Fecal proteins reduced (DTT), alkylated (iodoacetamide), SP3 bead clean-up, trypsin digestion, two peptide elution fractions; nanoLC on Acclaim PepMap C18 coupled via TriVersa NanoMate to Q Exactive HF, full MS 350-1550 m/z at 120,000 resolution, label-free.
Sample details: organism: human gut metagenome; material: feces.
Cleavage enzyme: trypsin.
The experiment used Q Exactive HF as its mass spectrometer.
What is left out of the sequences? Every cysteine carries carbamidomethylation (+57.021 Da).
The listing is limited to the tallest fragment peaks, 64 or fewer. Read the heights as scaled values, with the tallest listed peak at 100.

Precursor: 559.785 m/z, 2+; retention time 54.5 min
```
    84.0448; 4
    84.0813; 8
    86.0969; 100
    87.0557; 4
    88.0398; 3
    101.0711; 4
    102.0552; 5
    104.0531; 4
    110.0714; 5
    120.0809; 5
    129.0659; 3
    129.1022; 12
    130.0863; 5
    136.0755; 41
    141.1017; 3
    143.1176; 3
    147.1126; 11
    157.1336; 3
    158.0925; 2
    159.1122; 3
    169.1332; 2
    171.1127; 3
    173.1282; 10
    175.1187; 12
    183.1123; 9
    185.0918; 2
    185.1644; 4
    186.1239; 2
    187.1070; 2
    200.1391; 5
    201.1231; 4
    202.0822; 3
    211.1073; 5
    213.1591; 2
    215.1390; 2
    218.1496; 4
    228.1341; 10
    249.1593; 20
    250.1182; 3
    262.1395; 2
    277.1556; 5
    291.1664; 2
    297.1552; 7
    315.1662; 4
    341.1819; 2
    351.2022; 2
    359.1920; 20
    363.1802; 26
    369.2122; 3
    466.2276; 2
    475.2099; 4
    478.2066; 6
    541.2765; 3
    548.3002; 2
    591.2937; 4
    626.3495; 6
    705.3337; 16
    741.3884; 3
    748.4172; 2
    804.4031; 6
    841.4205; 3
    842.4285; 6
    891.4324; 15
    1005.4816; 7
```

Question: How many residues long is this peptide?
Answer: Residue count: 10.

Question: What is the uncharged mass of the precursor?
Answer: Neutral mass = 2 × (m/z − 1.00728) = 1117.555 Da.

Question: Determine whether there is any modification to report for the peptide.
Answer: Modifications to report: none.

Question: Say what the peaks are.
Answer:
mz,ion
175.1187,y1 +R
363.1802,y3 +GM
478.2066,y4 +D
591.2937,y5 +I
705.3337,y6 +N
804.4031,y7 +V
891.4324,y8 +S
1005.4816,y9 +N
228.1341,b2 +IN
315.1662,b3 +S
158.0925,y1-NH3
211.1073,b2-NH3
297.1552,b3-H2O
200.1391,a2
159.1122,int SV-CO
187.1070,int SV
202.0822,int NS
86.0969,immonium L/I
87.0557,immonium N
88.0398,immonium D
104.0531,immonium M

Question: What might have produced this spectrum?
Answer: INSVNIDGMR [99%]

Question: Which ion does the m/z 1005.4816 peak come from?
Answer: m/z 1005.4816 is labelled y9, which refers to the last 9 residues (NSVNIDGMR), charge 1+.